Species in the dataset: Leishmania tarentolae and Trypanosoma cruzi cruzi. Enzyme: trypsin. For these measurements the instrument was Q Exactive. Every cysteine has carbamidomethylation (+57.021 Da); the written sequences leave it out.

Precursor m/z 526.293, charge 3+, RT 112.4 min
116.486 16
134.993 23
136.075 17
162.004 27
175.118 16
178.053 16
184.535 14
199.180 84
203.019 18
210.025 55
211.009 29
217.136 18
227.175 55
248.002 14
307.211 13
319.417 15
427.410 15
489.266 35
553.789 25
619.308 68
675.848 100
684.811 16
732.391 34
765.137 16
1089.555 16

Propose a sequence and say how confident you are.
* LLLMEGFQNRISR [very strong]

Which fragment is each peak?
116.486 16 none
134.993 23 none
136.075 17 none
162.004 27 none
175.118 16 y1
178.053 16 none
184.535 14 none
199.180 84 a2
203.019 18 none
210.025 55 none
211.009 29 none
217.136 18 none
227.175 55 b2
248.002 14 none
307.211 13 none
319.417 15 none
427.410 15 none
489.266 35 y8++
553.789 25 y9++
619.308 68 y10++
675.848 100 y11++
684.811 16 none
732.391 34 y12++
765.137 16 none
1089.555 16 none

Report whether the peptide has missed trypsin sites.
The enzyme failed to cut after R10, giving a count of 1.